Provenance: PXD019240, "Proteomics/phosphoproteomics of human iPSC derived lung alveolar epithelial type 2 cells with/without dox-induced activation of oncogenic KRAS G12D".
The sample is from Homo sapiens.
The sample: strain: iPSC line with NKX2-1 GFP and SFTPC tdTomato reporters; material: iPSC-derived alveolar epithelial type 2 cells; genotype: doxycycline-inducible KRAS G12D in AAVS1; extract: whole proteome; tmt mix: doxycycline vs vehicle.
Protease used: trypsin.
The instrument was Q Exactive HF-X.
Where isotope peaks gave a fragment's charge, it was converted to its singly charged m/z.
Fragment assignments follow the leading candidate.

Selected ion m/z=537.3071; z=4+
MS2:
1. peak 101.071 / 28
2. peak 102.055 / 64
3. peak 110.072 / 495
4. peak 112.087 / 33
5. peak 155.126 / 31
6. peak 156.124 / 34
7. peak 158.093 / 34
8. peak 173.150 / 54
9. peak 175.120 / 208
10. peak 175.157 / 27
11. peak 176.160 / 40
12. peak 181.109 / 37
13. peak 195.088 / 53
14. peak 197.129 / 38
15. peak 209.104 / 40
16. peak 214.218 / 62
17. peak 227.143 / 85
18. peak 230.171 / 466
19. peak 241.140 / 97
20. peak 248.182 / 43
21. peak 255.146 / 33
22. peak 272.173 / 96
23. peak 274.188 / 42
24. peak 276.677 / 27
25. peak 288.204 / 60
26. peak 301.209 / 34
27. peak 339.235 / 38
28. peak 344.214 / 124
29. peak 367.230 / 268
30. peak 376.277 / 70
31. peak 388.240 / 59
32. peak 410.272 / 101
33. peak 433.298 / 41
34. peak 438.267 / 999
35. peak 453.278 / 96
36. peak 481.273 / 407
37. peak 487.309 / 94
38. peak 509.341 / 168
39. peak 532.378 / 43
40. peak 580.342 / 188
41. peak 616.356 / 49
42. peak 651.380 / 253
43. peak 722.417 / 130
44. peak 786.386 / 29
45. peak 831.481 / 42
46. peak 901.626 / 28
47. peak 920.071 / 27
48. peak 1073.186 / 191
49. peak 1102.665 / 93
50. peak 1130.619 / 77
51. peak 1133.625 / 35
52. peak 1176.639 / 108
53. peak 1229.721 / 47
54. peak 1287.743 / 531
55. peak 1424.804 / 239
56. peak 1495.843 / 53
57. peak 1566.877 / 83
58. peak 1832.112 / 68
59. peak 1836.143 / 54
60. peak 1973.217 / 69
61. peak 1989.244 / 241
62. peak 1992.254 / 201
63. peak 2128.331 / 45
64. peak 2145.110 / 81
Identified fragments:
y1	175.120
y2	272.173
y7	1102.665
y9	1287.743
y10	1424.804
y11	1495.843
y12	1566.877
b1	344.214
b2	481.273
b2²⁺	241.140
b3	580.342
b4	651.380
b5	722.417
y1-NH3	158.093
y2-NH3	255.146
a2	453.278
internal AH-CO	181.109
internal HG	195.088
internal AH	209.104
immonium Q	101.071
immonium H	110.072
immonium R-NH3	112.087
intact tag	230.171
Best candidate: [+229.1629]-NHVAAHGQSLLK[+229.1629]C[+57.0215]PR
Certainty: 99%
Mods: a TMT 6/10/11-plex tag on the N-terminus, a TMT 6/10/11-plex tag on K12 and carbamidomethylation on C13; Elemental formula: C87[13C]8H158N28[15N]2O24S; Monoisotopic mass: 2145.1995 Da; Share of listed intensity explained: 49%; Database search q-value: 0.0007; Source protein: Chromosome alignment-maintaining phosphoprotein 1 (CHAMP1, Q96JM3); Residues: 755-769; Protein's organism: Homo sapiens